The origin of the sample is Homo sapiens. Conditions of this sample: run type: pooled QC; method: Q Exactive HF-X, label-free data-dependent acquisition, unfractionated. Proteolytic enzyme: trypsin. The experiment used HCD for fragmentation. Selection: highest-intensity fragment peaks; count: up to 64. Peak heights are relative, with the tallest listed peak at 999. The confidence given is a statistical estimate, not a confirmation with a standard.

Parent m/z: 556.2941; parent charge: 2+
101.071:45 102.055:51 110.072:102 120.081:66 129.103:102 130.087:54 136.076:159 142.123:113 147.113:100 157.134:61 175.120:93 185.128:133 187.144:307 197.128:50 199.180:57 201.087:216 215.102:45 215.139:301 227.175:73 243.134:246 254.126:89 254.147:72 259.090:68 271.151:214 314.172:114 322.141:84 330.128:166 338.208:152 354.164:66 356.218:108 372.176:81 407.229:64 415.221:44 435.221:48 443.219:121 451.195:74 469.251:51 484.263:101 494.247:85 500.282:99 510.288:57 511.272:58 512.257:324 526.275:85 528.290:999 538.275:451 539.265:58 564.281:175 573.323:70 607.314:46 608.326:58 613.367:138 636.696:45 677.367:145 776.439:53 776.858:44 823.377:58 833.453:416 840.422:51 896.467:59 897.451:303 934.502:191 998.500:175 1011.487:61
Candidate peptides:
#1 ITGYLLEM(ox)R (high, 99%)
Mods: oxidation on M8
Chemical formula: C49H82N12O15S
Calculated mass: 1110.5743 Da
Error: -0.6 ppm
Intensity explained: 39%
Species: Homo sapiens
Observed mass: 1110.574 Da
Annotated peaks:
833.45  y7-CH4SO
187.14  a2
897.45  y7
215.14  b2
934.50  y8-CH4SO
998.50  y8
564.28  y4
136.08  immonium Y
338.21  int. LLE-H2O
677.37  y5
613.37  y5-CH4SO
356.22  int. LLE
500.28  y4-CH4SO
175.12  y1
322.14  int. TGY
451.20  y3
254.15  b3-H2O
407.23  a4
102.06  immonium E
840.42  y6
197.13  b2-H2O
435.22  b4